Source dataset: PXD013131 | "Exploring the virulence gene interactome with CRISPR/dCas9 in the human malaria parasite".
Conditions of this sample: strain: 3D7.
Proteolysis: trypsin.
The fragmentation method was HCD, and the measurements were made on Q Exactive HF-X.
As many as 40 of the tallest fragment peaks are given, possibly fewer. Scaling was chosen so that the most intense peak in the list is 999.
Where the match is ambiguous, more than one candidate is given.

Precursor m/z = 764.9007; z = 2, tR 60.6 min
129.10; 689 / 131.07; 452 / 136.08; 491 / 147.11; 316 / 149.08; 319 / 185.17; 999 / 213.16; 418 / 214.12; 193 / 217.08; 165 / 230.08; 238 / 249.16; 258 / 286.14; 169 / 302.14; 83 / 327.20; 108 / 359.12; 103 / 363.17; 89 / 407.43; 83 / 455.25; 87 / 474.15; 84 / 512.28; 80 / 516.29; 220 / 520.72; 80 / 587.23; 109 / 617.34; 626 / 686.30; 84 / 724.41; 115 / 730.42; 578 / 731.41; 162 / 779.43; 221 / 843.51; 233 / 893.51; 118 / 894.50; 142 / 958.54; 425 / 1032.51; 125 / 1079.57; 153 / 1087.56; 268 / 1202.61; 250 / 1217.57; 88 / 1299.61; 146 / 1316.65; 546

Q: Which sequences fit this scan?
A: IVNDEDLLTNNLR - 99%

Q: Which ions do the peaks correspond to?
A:
ion	m/z
a2	185.17
b2	213.16
int(VN)	214.12
int(ND)	230.08
b3	327.20
int(NDE)	359.12
int(NDED)	474.15
y4	516.29
y5	617.34
b6	686.30
y6	730.42
y7	843.51
y8	958.54
y9	1087.56
y10	1202.61
y11-NH3	1299.61
y11	1316.65

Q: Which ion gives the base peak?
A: m/z 185.17 corresponds to a2, i.e. the first 2 residues (IV), charge 1+, minus CO.